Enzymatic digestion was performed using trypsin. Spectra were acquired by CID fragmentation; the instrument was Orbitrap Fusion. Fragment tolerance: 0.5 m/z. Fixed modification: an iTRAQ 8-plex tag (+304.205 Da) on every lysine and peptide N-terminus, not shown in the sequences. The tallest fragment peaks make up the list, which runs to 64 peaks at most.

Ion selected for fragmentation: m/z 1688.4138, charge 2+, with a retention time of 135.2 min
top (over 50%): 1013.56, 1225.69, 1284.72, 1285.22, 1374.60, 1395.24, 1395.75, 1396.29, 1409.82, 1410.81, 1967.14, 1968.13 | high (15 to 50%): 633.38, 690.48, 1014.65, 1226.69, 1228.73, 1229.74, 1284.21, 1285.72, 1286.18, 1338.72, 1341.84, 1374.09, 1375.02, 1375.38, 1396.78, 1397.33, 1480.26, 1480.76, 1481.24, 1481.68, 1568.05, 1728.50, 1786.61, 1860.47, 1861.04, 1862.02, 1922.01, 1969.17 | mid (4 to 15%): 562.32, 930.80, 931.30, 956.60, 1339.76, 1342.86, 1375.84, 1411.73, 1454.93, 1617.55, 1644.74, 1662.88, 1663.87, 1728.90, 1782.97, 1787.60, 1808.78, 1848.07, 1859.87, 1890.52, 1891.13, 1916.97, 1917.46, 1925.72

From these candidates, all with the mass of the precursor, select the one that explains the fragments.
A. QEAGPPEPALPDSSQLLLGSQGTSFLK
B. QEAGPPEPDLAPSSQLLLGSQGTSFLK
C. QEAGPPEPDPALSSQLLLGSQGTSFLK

Best fit: B
Count the b and y ions that match: 12 for A, 16 for B and 13 for C.

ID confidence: 0.99
Peak labels: 956.60 is y6, 1228.73 is y9, 1341.84 is y10, 1454.93 is y11, 1568.05 is y12, 1782.97 is y14, 1967.14 is y16, 562.32 is b2, 633.38 is b3, 690.48 is b4, 1013.56 is b7, 1225.69 is b9, 1338.72 is b10, 1409.82 is b11, 1922.01 is b16, 1662.88 is b14-H2O, 1014.65 is b7 isotope, 1226.69 is b9 isotope, 1229.74 is y9 isotope, 1339.76 is b10 isotope, 1342.86 is y10 isotope, 1410.81 is b11 isotope, 1968.13 is y16 isotope